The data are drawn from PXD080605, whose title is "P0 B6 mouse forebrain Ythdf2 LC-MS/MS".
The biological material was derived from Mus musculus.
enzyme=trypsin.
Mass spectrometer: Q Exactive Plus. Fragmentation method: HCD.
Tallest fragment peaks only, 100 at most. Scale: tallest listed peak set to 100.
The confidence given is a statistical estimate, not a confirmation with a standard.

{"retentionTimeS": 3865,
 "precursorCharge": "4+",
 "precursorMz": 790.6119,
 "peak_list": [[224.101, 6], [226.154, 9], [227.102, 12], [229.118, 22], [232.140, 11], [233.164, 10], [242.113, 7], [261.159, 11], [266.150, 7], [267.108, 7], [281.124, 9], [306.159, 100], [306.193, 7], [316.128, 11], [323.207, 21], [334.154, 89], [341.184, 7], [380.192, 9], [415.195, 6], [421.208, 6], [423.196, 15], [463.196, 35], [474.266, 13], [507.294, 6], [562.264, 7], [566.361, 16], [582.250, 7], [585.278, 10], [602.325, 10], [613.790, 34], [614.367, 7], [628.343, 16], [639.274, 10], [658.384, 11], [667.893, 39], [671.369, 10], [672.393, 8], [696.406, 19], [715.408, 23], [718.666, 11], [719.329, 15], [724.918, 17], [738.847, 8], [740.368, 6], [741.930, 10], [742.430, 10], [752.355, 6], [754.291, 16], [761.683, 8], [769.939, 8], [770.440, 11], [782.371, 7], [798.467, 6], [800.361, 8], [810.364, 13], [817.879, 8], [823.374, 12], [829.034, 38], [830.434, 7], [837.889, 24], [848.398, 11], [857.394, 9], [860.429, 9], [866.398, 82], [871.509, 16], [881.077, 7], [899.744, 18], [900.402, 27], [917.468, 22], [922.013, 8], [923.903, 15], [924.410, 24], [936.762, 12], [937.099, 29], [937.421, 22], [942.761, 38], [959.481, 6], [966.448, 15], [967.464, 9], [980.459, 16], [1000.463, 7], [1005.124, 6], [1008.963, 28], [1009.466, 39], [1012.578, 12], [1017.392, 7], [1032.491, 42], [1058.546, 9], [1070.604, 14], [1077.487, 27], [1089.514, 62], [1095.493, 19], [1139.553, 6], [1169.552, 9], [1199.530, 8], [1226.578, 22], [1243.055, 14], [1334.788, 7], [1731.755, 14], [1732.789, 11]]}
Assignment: FWEVISDEHGIDPTGSYHGDSDLQLE[Carbamidomethyl]R
How sure: 0.65
Peak annotations:
- a2, 306.159
- b2, 334.154
- y15²⁺, 866.398
- y9, 1089.514
- y8, 1032.491
- y18²⁺ 13C, 1009.466
- y25³⁺, 942.761
- y22³⁺, 829.034
- b3, 463.196
- y10²⁺, 613.790
- y18²⁺, 1008.963
- y19²⁺, 1077.487
- y16²⁺ 13C, 924.410
- y5, 715.408
- internal EV, 229.118
- y10, 1226.578
- y7, 917.468
- y24³⁺, 899.744
- y17²⁺, 980.459
- y16²⁺, 923.903
- internal HGID, 423.196
- y22²⁺, 1243.055
- y3, 474.266
- y19³⁺, 718.666
- internal WE, 316.128
- y4, 602.325
- y15-H2O²⁺, 857.394
- y20³⁺, 761.683
- y14²⁺, 817.879
- y21²⁺, 1199.530
- b4, 562.264
- internal EH, 267.108
- y18-NH3²⁺, 1000.463
- y6, 830.434
- internal WEV, 415.195